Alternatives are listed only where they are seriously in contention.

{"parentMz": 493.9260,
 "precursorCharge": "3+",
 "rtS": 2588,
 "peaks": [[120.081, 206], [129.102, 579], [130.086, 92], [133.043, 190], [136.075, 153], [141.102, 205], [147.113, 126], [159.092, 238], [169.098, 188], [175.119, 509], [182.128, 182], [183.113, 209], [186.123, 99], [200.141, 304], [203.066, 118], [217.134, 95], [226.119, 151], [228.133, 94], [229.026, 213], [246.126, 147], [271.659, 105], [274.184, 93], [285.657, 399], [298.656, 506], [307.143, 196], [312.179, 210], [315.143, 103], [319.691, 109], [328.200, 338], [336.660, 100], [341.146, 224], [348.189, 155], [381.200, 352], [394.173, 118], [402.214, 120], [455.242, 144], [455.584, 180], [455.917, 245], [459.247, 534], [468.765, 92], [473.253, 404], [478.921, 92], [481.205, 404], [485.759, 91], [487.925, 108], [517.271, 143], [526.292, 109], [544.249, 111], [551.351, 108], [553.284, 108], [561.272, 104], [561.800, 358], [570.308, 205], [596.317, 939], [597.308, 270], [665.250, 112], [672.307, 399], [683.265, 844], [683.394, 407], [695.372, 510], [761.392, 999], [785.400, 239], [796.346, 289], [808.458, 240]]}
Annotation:
459.25	y3
695.37	y5
175.12	y1
298.66	y4²⁺
672.31	b5
561.80	y8²⁺
455.92	y10³⁺ isotope
808.46	y6
785.40	b6
159.09	W immonium
341.15	b3-NH3
312.18	y2
120.08	F immonium
455.58	y10³⁺
348.19	y5²⁺
544.25	b4
553.28	y8-NH3²⁺
487.93	precursor-H2O³⁺
336.66	b5²⁺
468.77	y7²⁺
ID: DGK(+57.02)WQIVHFHR - 40%; alternatively (+57.02)-DGKWQIVHFHR - 20%; alternatively D(+57.02)GKWQIVHFHR - 10%; alternatively something unlisted - 30%
Observed mass: 1478.756 Da

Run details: Material from Homo sapiens was analysed. Experimental condition: material: frontal cortex; clinical group: Alzheimer's disease. Enzymatic digestion was performed using trypsin. MS instrument: Orbitrap Eclipse | fragmentation: HCD.